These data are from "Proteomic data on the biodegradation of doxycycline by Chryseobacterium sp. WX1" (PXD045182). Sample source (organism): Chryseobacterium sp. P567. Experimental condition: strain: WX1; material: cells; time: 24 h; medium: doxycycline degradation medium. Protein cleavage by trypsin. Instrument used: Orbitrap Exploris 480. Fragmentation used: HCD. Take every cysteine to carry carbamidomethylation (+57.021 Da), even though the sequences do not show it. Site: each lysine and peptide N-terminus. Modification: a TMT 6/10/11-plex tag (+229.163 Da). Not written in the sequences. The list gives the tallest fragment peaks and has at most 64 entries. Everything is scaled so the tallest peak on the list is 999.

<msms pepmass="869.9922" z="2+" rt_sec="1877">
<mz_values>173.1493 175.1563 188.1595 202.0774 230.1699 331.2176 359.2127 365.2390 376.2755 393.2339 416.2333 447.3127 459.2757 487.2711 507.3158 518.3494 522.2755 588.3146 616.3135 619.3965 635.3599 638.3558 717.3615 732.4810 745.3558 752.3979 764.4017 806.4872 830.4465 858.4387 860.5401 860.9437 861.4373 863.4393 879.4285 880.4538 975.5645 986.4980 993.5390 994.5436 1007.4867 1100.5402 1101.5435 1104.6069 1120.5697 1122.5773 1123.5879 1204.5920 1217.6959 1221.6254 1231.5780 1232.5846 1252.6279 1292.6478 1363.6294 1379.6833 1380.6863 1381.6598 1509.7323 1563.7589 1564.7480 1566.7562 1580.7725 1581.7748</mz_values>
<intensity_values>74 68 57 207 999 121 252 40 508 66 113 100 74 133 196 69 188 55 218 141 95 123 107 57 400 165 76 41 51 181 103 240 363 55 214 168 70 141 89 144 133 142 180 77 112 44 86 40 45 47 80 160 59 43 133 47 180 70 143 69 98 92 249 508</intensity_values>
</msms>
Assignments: [(230.17, "intact tag"), (365.24, "a1"), (376.28, "y1"), (393.23, "b1"), (447.31, "y2"), (518.35, "y3"), (522.28, "b2"), (619.40, "y4"), (635.36, "b3"), (732.48, "y5"), (764.40, "b4"), (860.54, "y6"), (879.43, "b5"), (975.56, "y7"), (1007.49, "b6"), (1104.61, "y8"), (1120.57, "b7"), (1204.59, "b8-NH3"), (1217.70, "y9"), (1221.63, "b8"), (1292.65, "b9")]
Call: YEIEDQITAAK (90%)
Intensity explained: 34%; Bonds covered: 10 of 10; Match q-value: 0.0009